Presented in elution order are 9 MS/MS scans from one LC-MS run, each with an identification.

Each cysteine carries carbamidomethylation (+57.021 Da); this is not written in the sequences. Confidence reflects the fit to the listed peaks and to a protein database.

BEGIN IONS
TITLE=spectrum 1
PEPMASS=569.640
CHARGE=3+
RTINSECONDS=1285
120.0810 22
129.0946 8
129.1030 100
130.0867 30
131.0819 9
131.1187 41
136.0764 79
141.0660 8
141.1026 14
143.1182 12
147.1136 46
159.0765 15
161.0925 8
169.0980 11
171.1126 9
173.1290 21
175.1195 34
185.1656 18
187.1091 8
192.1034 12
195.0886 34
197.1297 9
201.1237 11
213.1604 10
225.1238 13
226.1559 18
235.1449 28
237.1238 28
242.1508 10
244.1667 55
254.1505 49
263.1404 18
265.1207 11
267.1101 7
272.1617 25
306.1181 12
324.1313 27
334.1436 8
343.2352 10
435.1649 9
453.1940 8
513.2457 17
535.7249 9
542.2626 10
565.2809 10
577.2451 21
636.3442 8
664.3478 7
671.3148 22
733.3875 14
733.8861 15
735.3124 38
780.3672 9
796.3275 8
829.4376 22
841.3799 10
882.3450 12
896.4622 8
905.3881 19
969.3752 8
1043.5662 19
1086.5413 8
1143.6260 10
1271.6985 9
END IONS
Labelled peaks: y1 +K 147.1136 | y2 +P 244.1667 | y6 829.4376 | y8 +TI 1043.5662 | y10 +EV 1271.6985 | y10(2+) 636.3442 | y12(2+) +GH 733.3875 | b2 +LQ 242.1508 | b5 +GHE 565.2809 | b6 +V 664.3478 | y1-18 129.1030 | y1-17 130.0867 | y2-18 226.1559 | b2-17 225.1238 | int GHE 324.1313 | immonium Y 136.0764 | y12(2+) iso1 733.8861
Candidate: LQGHEVTIYERHPK
Probability: 0.99
Not ruled out: nothing close

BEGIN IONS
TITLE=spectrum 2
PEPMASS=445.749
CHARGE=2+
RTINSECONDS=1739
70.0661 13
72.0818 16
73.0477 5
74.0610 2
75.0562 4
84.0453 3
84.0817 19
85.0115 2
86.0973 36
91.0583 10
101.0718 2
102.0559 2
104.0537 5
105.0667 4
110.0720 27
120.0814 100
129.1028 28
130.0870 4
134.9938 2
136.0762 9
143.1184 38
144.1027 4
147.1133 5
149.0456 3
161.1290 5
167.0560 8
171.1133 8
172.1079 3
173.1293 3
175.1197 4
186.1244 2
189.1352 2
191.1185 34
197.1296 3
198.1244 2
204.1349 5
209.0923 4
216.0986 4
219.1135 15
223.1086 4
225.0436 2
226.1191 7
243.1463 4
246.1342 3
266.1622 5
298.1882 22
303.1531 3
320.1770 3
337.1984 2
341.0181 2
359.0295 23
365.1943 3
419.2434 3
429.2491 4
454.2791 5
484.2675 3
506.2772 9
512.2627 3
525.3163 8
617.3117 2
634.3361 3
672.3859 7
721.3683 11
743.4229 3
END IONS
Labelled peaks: y1 +K 147.1133 | y4 +GIH 454.2791 | y5 +A 525.3163 | y6 +F 672.3859 | y7 +A 743.4229 | b2 +FA 219.1135 | y1-18 129.1028 | y1-17 130.0870 | y2-18 266.1622 | a2 191.1185 | int GI-28 143.1184 | int GI 171.1133 | immonium K-17 84.0817 | immonium L/I 86.0973 | immonium H 110.0720 | immonium F 120.0814
Candidate: FAFAGIHK
Probability: 0.99
Not ruled out: nothing close

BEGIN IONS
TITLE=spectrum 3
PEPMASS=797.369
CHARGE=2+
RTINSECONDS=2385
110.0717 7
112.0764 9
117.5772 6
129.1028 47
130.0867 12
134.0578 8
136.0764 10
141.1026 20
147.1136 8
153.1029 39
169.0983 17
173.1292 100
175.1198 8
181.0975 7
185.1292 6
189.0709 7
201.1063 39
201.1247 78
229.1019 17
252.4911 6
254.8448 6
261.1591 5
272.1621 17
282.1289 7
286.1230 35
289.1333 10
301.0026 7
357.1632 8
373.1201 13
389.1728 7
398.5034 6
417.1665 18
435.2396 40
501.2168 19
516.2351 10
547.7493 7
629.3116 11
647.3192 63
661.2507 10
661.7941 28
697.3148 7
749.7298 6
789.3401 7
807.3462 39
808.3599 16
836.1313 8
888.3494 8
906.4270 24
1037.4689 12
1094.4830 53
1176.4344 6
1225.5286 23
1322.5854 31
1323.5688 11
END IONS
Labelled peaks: y1 +K 147.1136 | y3 +CK 435.2396 | y5 +PD 647.3192 | y6 +C 807.3462 | y7 +V 906.4270 | y8 +M 1037.4689 | y9 +G 1094.4830 | y9(2+) 547.7493 | y10 +M 1225.5286 | y11 +P 1322.5854 | y11(2+) 661.7941 | y12(2+) +A 697.3148 | b2 +TV 201.1247 | b3 +A 272.1621 | y1-18 129.1028 | y1-17 130.0867 | y5-18 629.3116 | y6-18 789.3401 | a2 173.1292 | int AP-28 141.1026 | int AP 169.0983 | int MG 189.0709 | int PM-28 201.1063 | int PM 229.1019 | int PMG 286.1230 | int CK 289.1333 | int VCP 357.1632 | int CPD 373.1201 | int PMGM 417.1665 | int PDCK 501.2168 | int PMGMV 516.2351
Candidate: TVAPMGMVCPDCKK
Probability: 0.99
Not ruled out: nothing close

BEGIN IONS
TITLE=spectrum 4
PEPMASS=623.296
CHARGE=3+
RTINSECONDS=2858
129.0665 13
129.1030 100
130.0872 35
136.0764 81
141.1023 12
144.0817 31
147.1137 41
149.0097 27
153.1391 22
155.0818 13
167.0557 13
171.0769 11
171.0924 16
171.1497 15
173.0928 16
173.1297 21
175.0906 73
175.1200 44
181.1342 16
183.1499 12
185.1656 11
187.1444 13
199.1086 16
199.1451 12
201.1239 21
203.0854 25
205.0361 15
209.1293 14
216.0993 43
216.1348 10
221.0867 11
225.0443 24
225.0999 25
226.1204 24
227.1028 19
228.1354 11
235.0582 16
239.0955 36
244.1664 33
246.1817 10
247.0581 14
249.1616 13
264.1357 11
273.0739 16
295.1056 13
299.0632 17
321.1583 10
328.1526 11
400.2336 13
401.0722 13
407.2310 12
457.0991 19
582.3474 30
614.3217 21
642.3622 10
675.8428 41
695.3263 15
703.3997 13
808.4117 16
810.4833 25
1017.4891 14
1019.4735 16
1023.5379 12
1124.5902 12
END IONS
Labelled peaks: y1 +K 147.1137 | y2 +V 246.1817 | y6 695.3263 | y7 +L 808.4117 | y9 +SK 1023.5379 | y10 +T 1124.5902 | y12(2+) +PE 675.8428 | b2 +AM 203.0854 | y1-18 129.1030 | y1-17 130.0872 | a2 175.0906 | int PET 328.1526
Candidate: AMEADPETSKLGTCMVK
Probability: 0.99
Not ruled out: nothing close

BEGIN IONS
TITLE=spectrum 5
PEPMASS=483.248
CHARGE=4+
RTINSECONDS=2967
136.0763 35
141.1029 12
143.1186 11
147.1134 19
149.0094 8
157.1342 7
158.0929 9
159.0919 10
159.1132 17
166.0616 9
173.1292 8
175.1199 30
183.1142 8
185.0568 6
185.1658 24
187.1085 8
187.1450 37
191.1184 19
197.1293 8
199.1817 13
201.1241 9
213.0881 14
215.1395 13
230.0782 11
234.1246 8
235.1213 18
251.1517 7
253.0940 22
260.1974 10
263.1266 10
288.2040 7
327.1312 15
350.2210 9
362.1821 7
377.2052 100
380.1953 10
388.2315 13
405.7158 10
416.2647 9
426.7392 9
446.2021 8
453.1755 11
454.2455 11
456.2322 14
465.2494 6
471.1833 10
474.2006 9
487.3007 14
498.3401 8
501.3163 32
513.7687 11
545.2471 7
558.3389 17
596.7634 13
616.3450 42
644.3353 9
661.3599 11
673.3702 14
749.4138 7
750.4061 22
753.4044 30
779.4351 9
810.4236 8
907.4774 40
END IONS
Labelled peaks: y1 +R 175.1199 | y2 +L 288.2040 | y3 +Q 416.2647 | y4 +A 487.3007 | y5 +A 558.3389 | y6 +D 673.3702 | y7 +H 810.4236 | y7(2+) 405.7158 | y8 +P 907.4774 | y8(2+) 454.2455 | y1-17 158.0929 | y9-18(2+) 513.7687 | a2 141.1029
Candidate: APDNFVEIHPHDAAQLR
Probability: 0.99
Not ruled out: nothing close

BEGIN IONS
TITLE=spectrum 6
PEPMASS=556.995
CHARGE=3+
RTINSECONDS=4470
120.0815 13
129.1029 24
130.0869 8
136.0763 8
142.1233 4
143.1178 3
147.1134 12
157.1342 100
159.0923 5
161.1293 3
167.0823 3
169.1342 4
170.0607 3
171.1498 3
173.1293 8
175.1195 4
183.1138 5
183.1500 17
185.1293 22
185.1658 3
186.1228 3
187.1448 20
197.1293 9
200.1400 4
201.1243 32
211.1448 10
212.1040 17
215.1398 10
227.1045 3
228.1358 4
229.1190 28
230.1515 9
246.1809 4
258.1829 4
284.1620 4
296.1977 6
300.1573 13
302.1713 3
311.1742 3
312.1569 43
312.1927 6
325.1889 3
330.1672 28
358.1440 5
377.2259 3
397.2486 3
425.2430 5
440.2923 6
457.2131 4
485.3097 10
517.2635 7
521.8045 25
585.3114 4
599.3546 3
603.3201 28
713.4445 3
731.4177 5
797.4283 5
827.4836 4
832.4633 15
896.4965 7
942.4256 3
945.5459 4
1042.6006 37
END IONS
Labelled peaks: y1 +K 147.1134 | y2 +V 246.1809 | y3 +M 377.2259 | y5 +PE 603.3201 | y6 +K 731.4177 | y7 +T 832.4633 | y8 +I 945.5459 | y9 +P 1042.6006 | y9(2+) 521.8045 | b2 +AI 185.1293 | b3 +D 300.1573 | y1-18 129.1029 | y1-17 130.0869 | y5-18 585.3114 | a2 157.1342 | int DLT-18 312.1569 | int TIP 312.1927 | int DLT 330.1672 | int PEM 358.1440 | int PEMV 457.2131
Candidate: AIDLTIPITKPEMVK
Probability: 0.99
Not ruled out: nothing close

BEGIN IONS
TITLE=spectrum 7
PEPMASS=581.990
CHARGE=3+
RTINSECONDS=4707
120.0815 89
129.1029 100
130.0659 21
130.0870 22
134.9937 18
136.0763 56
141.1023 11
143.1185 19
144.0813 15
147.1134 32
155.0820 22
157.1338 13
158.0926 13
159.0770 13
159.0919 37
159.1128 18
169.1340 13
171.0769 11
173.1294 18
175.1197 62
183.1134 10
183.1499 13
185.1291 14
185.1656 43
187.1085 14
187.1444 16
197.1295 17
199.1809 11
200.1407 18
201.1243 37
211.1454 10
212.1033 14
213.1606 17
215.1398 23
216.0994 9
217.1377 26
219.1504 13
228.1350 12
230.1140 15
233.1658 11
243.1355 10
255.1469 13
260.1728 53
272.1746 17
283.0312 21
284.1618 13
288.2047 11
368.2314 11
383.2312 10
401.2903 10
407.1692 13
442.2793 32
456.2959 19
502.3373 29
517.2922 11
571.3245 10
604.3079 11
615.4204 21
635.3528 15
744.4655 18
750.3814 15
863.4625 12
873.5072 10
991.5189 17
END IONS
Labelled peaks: y1 +R 175.1197 | y2 +L 288.2047 | y3 +I 401.2903 | y4 +T 502.3373 | y5 +L 615.4204 | y6 +E 744.4655 | y7 +E 873.5072 | b2 +VS 187.1085 | y1-17 158.0926 | b4-18 383.2312 | a2 159.1128
Candidate: VSLTQPGSTEELTILR
Probability: 0.99
Not ruled out: nothing close

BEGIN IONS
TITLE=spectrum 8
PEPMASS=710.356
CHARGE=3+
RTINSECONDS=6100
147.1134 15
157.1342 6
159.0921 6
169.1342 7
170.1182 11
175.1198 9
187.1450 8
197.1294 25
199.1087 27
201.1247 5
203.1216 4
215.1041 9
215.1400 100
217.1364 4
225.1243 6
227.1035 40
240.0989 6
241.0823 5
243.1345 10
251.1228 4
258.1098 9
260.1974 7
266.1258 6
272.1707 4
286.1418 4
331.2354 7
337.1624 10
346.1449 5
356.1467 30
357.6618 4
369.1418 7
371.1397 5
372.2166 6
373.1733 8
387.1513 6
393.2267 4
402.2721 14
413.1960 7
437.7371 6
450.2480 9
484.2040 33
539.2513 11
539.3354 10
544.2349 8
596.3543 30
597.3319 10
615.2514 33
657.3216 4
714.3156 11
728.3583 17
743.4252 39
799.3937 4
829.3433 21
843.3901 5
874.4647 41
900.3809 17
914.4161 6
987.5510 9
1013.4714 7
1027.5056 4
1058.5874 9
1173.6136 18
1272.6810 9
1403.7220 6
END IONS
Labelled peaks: y1 +K 147.1134 | y2 +I 260.1974 | y3 +A 331.2354 | y4 +A 402.2721 | y5 +H 539.3354 | y6 +G 596.3543 | y7 +F 743.4252 | y7(2+) 372.2166 | y8 +M 874.4647 | y8(2+) 437.7371 | y9 +I 987.5510 | y10 +A 1058.5874 | y11 +D 1173.6136 | y12 +V 1272.6810 | y13 +M 1403.7220 | b2 +EI 243.1345 | b2-18 225.1243 | a2 215.1400 | int PE-28 199.1087 | int VD 215.1041 | int PE 227.1035 | int EQ-18 240.0989 | int EQ 258.1098 | int GHA 266.1258 | int VDA 286.1418 | int GHAA 337.1624 | int MVD 346.1449 | int PEE 356.1467 | int EEQ-18 369.1418 | int EEQ 387.1513 | int HAAI 393.2267 | int FGHA 413.1960 | int PEEQ 484.2040 | int PEEQM 615.2514 | int PEEQMV 714.3156
Candidate: EIPEEQMVDAIMFGHAAIK
Probability: 0.99
Not ruled out: nothing close

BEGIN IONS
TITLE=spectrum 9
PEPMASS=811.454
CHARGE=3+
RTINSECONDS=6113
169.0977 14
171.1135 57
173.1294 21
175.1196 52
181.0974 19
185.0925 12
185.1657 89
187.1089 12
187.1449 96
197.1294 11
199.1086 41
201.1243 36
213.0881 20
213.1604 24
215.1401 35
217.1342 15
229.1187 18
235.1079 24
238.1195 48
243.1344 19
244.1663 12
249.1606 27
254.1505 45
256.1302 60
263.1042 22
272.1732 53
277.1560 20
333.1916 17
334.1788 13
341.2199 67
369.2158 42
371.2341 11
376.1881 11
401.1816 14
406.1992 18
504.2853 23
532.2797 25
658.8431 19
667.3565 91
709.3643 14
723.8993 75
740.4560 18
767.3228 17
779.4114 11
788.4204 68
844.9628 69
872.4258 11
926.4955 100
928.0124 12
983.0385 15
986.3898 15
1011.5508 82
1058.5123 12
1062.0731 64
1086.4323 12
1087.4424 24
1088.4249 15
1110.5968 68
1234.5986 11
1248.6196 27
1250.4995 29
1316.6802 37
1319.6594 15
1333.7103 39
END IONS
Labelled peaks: y1 +R 175.1196 | y2 +P 272.1732 | y6 740.4560 | y11 1333.7103 | y11(2+) 667.3565 | y12(2+) +L 723.8993 | y13(2+) +E 788.4204 | y14(2+) +I 844.9628 | y15(2+) +Y 926.4955 | y16(2+) +L 983.0385 | y17(2+) +G 1011.5508 | y18(2+) +T 1062.0731 | y19(2+) +P 1110.5968 | b2 +LV 213.1604 | y11-17 1316.6802 | y11-17(2+) 658.8431 | y13-18(2+) 779.4114 | a2 185.1657 | int GL 171.1135 | int PT-18 181.0974 | int VP 197.1294 | int PT 199.1086 | int IE-28 215.1401 | int PTG-18 238.1195 | int IE 243.1344 | int LY-28 249.1606 | int PTG 256.1302 | int LY 277.1560 | int GLY 334.1788 | int PTGL 369.2158 | int YIE 406.1992 | int PTGLY 532.2797
Candidate: LVPTGLYIELPFGYEAQLRPR
Probability: 0.99
Not ruled out: nothing close

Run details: Species listed for the study: Candidatus Kuenenia stuttgartensis and Candidatus Brocadia sapporoensis. Sample details: material: enrichment culture biomass. Enzyme used for proteolysis: trypsin. Instrument: Q Exactive (fragmentation by HCD).